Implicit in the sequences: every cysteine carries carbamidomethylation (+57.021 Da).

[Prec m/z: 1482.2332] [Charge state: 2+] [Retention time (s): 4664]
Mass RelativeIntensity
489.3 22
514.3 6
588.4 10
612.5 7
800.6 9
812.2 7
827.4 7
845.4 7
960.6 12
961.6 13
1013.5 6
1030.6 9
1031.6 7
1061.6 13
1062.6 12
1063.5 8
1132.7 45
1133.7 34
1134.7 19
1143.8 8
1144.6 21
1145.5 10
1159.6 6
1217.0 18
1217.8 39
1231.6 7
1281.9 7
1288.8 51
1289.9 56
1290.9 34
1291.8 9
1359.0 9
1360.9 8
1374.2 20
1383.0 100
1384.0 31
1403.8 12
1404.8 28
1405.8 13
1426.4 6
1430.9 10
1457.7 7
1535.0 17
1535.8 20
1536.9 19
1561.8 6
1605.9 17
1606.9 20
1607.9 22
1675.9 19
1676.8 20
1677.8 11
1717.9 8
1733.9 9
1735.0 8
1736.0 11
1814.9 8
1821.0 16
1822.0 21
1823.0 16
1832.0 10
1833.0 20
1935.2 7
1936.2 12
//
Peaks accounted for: y5 at 489.3 | b5-H2O at 514.3 | y6 at 588.4 | b6-NH3 at 612.5 | y8 at 800.6 | b8-NH3 at 827.4 | y9 at 960.6 | b10-NH3 at 1013.5 | b10 at 1030.6 | b10 isotope at 1031.6 | y10 at 1061.6 | y11 at 1132.7 | y11 isotope at 1133.7 | b11 at 1143.8 | y24²⁺ at 1217.0 | y12 at 1231.6 | y13 at 1288.8 | y14 at 1403.8 | y15 at 1535.0 | y15 isotope at 1535.8 | y16 at 1605.9 | y16 isotope at 1606.9 | b16 at 1675.9 | b16 isotope at 1676.8 | y17 at 1733.9 | y17 isotope at 1735.0 | b18-NH3 at 1814.9 | y18 at 1821.0 | y18 isotope at 1822.0 | b18 at 1832.0
Match: LSPSFPSQGELSQAMDGVATCVLVAAAEK (almost certain)
Error: +3.5 ppm | Explained intensity: 43% | Backbone bonds with an ion: 15 of 28 | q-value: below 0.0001 | Source protein: Aminotransferase (H641_09320, U1GA28) | Observed mass: 2962.452 Da | Stretches of unproven order: L1-F5, P6-E10, V22-L23, A25-K29

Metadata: Material from Cutibacterium granulosum DSM 20700 was analysed. Digestion enzyme: trypsin. The peptide ions were fragmented by CID; the mass spectrometer was Orbitrap Fusion Lumos. Fragment m/z values are accurate only to about 0.5.